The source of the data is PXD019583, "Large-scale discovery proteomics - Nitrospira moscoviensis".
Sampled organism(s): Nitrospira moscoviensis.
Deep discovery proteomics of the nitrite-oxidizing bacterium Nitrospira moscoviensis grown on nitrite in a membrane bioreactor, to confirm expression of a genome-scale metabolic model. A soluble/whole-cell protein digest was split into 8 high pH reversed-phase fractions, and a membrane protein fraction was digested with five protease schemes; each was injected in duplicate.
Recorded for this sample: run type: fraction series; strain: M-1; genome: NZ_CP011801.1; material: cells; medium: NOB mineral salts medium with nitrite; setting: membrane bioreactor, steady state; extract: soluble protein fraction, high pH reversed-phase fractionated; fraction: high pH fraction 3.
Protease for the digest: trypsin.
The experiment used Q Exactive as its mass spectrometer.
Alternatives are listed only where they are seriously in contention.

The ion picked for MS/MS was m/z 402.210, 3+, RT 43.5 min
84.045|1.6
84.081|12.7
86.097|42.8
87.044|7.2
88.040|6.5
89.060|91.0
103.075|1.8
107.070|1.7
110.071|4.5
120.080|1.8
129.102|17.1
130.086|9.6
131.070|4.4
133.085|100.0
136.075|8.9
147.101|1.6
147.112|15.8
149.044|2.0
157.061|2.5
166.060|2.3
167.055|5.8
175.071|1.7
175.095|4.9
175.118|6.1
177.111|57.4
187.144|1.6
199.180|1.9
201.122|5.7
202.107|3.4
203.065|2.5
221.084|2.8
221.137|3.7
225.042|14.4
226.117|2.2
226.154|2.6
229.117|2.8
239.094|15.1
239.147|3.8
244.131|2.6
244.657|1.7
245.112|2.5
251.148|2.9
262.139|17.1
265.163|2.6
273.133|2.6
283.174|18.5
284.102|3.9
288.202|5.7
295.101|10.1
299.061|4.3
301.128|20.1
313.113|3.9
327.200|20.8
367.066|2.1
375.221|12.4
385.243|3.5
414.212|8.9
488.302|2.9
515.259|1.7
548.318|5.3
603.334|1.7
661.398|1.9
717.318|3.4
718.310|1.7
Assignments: 147.112 y1 | 262.139 y2 | 375.221 y3 | 488.302 y4 | 244.657 y4^2+ | 603.334 y5 | 301.128 b2 | 414.212 b3 | 515.259 b4 | 717.318 b6 | 129.102 y1-H2O | 130.086 y1-NH3 | 244.131 y2-H2O | 245.112 y2-NH3 | 273.133 a2 | 84.081 imm K-NH3 | 86.097 imm L/I | 88.040 imm D | 110.071 imm H | 136.075 imm Y
Sequence: YHLTSDLLDK (99%)
PTMs: none
Molecular formula: C54H85N13O18
Theoretical neutral mass: 1203.6136 Da
Protein's organism: Nitrospira moscoviensis
Measured neutral mass: 1203.608 Da
Residues whose order the peaks leave open: Y1-H2